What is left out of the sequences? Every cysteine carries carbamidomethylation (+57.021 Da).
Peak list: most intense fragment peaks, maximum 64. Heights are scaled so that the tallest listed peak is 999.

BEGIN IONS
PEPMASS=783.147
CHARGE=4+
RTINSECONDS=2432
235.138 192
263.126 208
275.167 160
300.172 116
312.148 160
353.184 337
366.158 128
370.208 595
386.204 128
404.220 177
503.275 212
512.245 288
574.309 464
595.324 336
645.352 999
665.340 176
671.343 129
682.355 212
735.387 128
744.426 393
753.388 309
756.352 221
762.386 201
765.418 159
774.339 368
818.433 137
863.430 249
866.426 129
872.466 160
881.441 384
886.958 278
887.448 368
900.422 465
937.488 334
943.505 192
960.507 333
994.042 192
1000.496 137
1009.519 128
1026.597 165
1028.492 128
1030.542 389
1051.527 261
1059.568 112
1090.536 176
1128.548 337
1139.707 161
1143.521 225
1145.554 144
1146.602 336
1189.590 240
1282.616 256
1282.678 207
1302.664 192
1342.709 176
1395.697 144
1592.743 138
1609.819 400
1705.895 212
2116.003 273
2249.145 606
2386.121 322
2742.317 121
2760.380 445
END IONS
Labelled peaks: 275.167 y(2) | 353.184 b(3)-NH3 | 366.158 internal TYT | 370.208 b(3) | 386.204 y(3)-H2O | 404.220 y(3) | 503.275 y(4) | 512.245 internal PGASAQ | 574.309 y(5) | 595.324 b(6) | 645.352 y(6) | 665.340 b(7)-NH3 | 682.355 b(7) | 735.387 b(8)-H2O | 744.426 y(7) | 753.388 b(8) | 863.430 b(9)-H2O | 872.466 y(8) | 881.441 b(9) | 886.958 y(16)++ | 887.448 y(16)++ isotope | 937.488 y(17)++ | 943.505 y(9) | 994.042 y(18)++ | 1028.492 b(10) | 1030.542 y(10) | 1051.527 y(19)++ | 1128.548 y(11)-NH3 | 1143.521 b(11) | 1145.554 y(11) | 1282.616 y(12) | 1395.697 y(13) | 1609.819 y(15) | 2249.145 y(20) | 2386.121 b(22) | 2742.317 y(26)-H2O | 2760.380 y(26)
Top hit: QLQPGASAQFDLTYTLLHDSAQVAAVEQK - 99%
Modifications: none; Theoretical neutral mass: 3128.5778 Da; Explained intensity: 67%; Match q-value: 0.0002; Residues the ladder does not order: Q1-Q3, P4-A6, T15-L16, Q28-K29

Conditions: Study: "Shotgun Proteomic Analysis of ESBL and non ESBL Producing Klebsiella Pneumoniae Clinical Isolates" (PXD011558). Taxonomy: Klebsiella pneumoniae subsp. pneumoniae KP5-1. Proteolysis: trypsin. Acquisition was done on TripleTOF 5600.